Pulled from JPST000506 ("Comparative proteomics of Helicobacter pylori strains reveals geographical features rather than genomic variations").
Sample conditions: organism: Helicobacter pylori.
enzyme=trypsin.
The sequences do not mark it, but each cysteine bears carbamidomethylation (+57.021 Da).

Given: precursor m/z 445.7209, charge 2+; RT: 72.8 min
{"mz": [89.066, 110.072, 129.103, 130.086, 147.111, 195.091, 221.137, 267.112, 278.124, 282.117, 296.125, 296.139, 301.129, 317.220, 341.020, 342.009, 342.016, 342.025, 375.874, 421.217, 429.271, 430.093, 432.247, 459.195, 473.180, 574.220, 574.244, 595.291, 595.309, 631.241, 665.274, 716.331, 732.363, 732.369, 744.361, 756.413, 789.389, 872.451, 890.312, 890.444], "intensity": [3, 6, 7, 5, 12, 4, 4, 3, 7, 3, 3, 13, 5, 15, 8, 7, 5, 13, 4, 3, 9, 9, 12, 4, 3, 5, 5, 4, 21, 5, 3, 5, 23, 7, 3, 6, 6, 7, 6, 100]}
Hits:
1. TGHYN(deam)GLK - almost certain, 99%
Molecular formula: C39H59N11O13 | Error: -2.4 ppm | Matched intensity: 34% | Bonds covered: 7 of 7 | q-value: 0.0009
Peak identities: 595.309 (y5); 317.220 (y3); 296.139 (b3); 432.247 (y4); 147.111 (y1); 129.103 (y1-H2O); 732.369 (y6); 278.124 (b3-H2O); 789.389 (y7); 110.072 (H immonium); 130.086 (y1-NH3); 574.220 (b5); 631.241 (b6); 459.195 (b4); 473.180 (internal-GHYN(deam))